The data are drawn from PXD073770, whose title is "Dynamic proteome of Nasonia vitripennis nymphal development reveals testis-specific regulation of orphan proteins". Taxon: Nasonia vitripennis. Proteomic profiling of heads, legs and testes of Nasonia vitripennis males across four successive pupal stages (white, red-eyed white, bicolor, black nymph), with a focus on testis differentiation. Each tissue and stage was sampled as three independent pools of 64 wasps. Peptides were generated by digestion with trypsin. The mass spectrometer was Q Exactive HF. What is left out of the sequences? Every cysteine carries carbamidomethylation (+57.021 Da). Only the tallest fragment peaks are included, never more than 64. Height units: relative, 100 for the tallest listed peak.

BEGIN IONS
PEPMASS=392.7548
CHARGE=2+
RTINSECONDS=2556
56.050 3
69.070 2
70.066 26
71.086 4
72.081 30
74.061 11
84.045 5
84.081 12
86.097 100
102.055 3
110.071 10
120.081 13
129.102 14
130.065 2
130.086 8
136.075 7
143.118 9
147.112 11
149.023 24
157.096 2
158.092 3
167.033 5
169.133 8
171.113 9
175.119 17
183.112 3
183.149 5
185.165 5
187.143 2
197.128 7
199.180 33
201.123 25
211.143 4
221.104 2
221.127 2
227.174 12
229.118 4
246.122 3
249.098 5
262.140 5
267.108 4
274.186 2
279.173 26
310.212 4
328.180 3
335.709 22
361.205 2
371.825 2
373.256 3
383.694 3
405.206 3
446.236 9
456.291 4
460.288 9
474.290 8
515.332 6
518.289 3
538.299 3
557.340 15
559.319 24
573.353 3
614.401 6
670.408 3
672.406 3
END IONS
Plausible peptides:
#1 LPVLVDK with an M+1 precursor	probable
#2 VAVNILR	outside chance
Modified residues: none | Monoisotopic mass: 782.4902 Da | Share of listed intensity explained: 41% | Neutral mass: 783.495 Da (M+1 peak)
Explained peaks (top candidate): 70.066 -> immonium P | 72.081 -> immonium V | 84.081 -> immonium K-NH3 | 86.097 -> immonium L/I | 129.102 -> y_1-H2O | 130.086 -> y_1-NH3 | 147.112 -> y_1 | 183.149 -> a_2 | 211.143 -> b_2 | 262.140 -> y_2 | 310.212 -> b_3 | 335.709 -> y_6^2 | 361.205 -> y_3 | 474.290 -> y_4 | 573.353 -> y_5 | 670.408 -> y_6